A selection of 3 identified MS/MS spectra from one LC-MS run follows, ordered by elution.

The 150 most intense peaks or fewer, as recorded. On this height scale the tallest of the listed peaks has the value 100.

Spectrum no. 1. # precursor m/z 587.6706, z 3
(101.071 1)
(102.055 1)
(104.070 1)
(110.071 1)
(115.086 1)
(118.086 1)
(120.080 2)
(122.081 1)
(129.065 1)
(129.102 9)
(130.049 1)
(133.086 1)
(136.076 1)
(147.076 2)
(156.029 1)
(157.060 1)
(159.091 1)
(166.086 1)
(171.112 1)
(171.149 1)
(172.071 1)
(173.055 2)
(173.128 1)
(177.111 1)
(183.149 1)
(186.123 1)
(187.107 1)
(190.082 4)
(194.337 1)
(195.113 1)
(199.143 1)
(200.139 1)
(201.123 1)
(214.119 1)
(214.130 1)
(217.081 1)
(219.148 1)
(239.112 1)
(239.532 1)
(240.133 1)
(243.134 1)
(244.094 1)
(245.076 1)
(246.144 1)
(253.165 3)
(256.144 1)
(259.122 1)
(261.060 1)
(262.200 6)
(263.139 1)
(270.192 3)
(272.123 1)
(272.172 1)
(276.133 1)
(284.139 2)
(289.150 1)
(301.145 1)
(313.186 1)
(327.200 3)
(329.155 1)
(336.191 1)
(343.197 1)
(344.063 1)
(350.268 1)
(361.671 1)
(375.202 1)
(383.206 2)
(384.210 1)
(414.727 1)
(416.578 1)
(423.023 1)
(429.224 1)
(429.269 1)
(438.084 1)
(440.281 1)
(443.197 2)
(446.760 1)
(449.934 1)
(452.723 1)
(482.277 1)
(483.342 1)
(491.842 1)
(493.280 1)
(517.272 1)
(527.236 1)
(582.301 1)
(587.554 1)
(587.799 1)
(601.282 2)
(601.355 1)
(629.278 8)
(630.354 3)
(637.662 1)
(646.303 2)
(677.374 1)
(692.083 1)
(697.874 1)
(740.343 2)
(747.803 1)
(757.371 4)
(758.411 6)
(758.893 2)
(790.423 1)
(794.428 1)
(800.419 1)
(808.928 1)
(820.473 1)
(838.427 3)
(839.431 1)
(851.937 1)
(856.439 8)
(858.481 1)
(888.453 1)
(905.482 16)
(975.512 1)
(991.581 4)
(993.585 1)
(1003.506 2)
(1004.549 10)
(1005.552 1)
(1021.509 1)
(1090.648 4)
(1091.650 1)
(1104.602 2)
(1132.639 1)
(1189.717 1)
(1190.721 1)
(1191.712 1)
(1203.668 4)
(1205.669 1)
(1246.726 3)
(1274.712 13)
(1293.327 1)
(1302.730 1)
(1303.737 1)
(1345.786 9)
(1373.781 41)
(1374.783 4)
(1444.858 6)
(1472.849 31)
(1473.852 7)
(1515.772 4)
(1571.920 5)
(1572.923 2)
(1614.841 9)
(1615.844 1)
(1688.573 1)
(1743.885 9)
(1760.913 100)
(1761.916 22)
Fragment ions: 190.082 = y2; 289.150 = y3; 270.192 = b2; 601.355 = b5; 446.760 = b7^2+; 991.581 = b8; 1274.712 = b10; 1373.781 = b11; 1472.849 = b12; 1571.920 = b13; 172.071 = y2-H2O; 173.055 = y2-NH3; 272.123 = y3-NH3; 253.165 = b2-NH3; 1246.726 = a10; 1345.786 = a11; 1444.858 = a12; 313.186 = internal-VVN; 383.206 = internal-VPW; 429.224 = internal-HKY; 482.277 = internal-VPWV; 110.071 = imm H; 136.076 = imm Y; 159.091 = imm W; 384.210 = internal-VPW 13C; 1374.783 = b11 13C; 1473.852 = b12 13C; 1572.923 = b13 13C
Putative peptide: LRPPHKYVPWVVVNG, probability 99%
Calculated monoisotopic mass: 1759.9886 Da; Precursor error: +0.8 ppm; Cleavages seen: 8 of 14; Neutral mass: 1759.990 Da; Residues whose order the peaks leave open: L1-R2, P3-H5, K6-Y7, P9-W10, N14-G15
Another precursor seems to contribute: RGDNWKVFQLRDVQ (3+, m/z 587.64): 147.076 = y1; 214.130 = b2; 246.144 = y2; 329.155 = b3; 443.197 = b4; 517.272 = y4; 629.278 = b5; 630.354 = y5; 757.371 = b6; 758.411 = y6; 856.439 = b7; 905.482 = y7; 1003.506 = b8; 1004.549 = y8; 1132.639 = y9; 1515.772 = b12; 1614.841 = b13

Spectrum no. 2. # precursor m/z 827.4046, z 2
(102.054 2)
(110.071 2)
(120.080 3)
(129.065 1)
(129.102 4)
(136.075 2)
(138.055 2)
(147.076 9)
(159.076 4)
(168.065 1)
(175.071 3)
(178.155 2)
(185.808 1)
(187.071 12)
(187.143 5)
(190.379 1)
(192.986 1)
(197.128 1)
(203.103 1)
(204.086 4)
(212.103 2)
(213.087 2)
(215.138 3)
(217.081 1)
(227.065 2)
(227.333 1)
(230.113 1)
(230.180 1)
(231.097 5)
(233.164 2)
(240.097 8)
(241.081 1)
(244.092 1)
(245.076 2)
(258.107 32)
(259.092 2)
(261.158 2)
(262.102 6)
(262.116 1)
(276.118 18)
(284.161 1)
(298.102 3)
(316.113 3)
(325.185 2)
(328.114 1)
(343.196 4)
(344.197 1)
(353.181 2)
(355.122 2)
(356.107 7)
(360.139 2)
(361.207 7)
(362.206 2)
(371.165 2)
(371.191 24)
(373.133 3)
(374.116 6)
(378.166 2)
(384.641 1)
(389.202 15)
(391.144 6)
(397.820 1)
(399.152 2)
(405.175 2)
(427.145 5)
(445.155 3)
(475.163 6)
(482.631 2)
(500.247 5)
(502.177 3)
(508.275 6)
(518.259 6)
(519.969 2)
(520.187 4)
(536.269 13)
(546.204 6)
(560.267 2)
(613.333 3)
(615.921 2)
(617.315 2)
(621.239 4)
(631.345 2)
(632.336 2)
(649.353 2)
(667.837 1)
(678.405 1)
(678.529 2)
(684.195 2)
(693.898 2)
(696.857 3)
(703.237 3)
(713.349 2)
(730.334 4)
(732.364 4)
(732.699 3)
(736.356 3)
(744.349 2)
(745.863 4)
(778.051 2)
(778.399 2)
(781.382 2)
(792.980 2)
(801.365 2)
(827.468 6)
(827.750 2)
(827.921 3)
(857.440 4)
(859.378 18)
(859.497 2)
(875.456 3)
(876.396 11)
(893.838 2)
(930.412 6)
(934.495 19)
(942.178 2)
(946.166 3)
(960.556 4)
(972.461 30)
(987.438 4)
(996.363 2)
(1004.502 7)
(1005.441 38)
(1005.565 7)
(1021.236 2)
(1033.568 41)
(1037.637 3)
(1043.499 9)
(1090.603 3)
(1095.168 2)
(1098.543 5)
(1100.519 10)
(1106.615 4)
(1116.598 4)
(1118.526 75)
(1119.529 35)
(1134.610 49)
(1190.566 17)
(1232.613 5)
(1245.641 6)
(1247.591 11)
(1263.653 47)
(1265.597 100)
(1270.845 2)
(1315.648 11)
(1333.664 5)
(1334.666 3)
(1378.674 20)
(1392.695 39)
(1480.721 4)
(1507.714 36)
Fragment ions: 147.076 = y2; 262.102 = y3; 391.144 = y4; 520.187 = y5; 621.239 = y6; 876.396 = y8; 1005.441 = y9; 1118.526 = y10; 1265.597 = y11; 1378.674 = y12; 175.071 = b2; 276.118 = b3; 389.202 = b4; 536.269 = b5; 649.353 = b6; 778.399 = b7; 934.495 = b8; 1033.568 = b9; 1134.610 = b10; 1263.653 = b11; 632.336 = b11^2+; 1392.695 = b12; 696.857 = b12^2+; 1507.714 = b13; 129.065 = y2-H2O; 244.092 = y3-H2O; 373.133 = y4-H2O; 502.177 = y5-H2O; 859.378 = y8-NH3; 987.438 = y9-H2O; 1100.519 = y10-H2O; 1247.591 = y11-H2O; 258.107 = b3-H2O; 371.191 = b4-H2O; 518.259 = b5-H2O; 631.345 = b6-H2O; 508.275 = b9-H2O^2+; 1116.598 = b10-H2O; 1245.641 = b11-H2O; 361.207 = a4; 1005.565 = a9; 1106.615 = a10; 159.076 = internal-DA-CO; 187.071 = internal-DA; 187.143 = internal-TL-CO; 197.128 = internal-TL-H2O; 203.103 = internal-TE-CO; 213.087 = internal-TE-H2O; 215.138 = internal-TL; 217.081 = internal-ED-CO; 227.065 = internal-ED-H2O; 231.097 = internal-TE; 233.164 = internal-LF-CO; 241.081 = internal-EE-H2O; 245.076 = internal-ED; 259.092 = internal-EE; 261.158 = internal-LF; 298.102 = internal-EDA-H2O; 316.113 = internal-EDA; 344.197 = internal-TLF-H2O; 356.107 = internal-EED-H2O; 360.139 = internal-TEE; 362.206 = internal-TLF; 374.116 = internal-EED; 445.155 = internal-EEDA; 475.163 = internal-TEED; 102.054 = imm E; 120.080 = imm F; 1119.529 = y10 13C
Putative peptide: SSTLFIERVTEEDAG, probability 99%
Calculated monoisotopic mass: 1652.7893 Da; Precursor error: +3.2 ppm; Cleavages seen: 12 of 14; Neutral mass: 1652.795 Da; Residues whose order the peaks leave open: A14-G15

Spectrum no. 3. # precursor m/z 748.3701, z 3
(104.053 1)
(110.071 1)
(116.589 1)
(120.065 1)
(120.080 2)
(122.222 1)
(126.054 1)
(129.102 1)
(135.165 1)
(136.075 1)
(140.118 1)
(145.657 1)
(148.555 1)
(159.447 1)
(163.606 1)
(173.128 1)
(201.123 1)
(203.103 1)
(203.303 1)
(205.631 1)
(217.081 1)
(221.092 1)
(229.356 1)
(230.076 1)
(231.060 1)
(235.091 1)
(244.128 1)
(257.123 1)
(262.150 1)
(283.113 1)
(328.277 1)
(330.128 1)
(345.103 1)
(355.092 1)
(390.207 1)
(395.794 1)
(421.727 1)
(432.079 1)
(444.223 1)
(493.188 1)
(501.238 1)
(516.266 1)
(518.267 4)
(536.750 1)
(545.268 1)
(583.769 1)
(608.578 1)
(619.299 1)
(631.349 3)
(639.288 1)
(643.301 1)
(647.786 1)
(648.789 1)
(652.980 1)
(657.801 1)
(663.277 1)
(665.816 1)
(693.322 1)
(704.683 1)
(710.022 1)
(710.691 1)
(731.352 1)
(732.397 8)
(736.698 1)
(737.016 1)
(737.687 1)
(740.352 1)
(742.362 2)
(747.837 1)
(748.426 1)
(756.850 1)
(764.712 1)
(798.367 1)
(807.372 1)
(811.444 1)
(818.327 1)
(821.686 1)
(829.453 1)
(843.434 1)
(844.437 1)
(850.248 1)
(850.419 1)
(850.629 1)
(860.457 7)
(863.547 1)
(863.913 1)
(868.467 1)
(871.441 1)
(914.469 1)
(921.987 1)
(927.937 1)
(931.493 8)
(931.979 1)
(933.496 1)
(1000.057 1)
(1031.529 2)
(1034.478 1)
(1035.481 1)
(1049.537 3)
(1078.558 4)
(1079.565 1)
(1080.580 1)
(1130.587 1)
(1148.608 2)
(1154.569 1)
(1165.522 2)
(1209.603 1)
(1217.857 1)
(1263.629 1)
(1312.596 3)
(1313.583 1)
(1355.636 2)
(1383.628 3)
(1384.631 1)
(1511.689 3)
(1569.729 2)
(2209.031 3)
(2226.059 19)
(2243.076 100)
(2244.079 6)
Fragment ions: 262.150 = y2; 390.207 = y3; 518.267 = y4; 631.349 = y5; 732.397 = y6; 860.457 = y7; 931.493 = y8; 1078.558 = y9; 1209.603 = y10; 710.022 = y17^3+; 230.076 = b2; 345.103 = b3; 1034.478 = b8; 1165.522 = b9; 1312.596 = b10; 1383.628 = b11; 1511.689 = b12; 501.238 = y4-NH3; 843.434 = y7-NH3; 421.727 = y7-H2O^2+; 914.469 = y8-NH3; 444.223 = b7-H2O^2+; 1355.636 = a11; 742.362 = p-H2O^3+; 2243.076 = p; 104.053 = imm M; 120.080 = imm F; 136.075 = imm Y; 844.437 = y7-NH3 13C; 1035.481 = b8 13C; 1079.565 = y9 13C; 1384.631 = b11 13C; 2244.079 = p 13C
Putative peptide: DNDIRKYEMFAQTLQQSR, probability 99%
Calculated monoisotopic mass: 2242.0801 Da; Precursor error: +3.7 ppm; Cleavages seen: 12 of 17; Neutral mass: 2242.088 Da; Residues whose order the peaks leave open: I4-E8, S17-R18
Another precursor seems to contribute: EPRFISVGYVDDT (2+, m/z 749.37): 120.065 = y1; 235.091 = y2; 829.453 = b7; 1049.537 = b9; 1148.608 = b10; 1263.629 = b11

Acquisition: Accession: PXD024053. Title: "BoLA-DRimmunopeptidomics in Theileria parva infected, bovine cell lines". Material from Bos taurus was analysed. Immunopeptidomics of Theileria parva-infected bovine lymphocyte cell lines with defined BoLA genotypes, to identify parasite peptides presented by BoLA-I and BoLA-DR as candidate T-cell antigens. These runs hold BoLA-DR (ILA-21) eluted peptides from individual cell lines, split into pooled odd and even HPLC fractions. Data were acquired on peptides that had not been treated with a protease.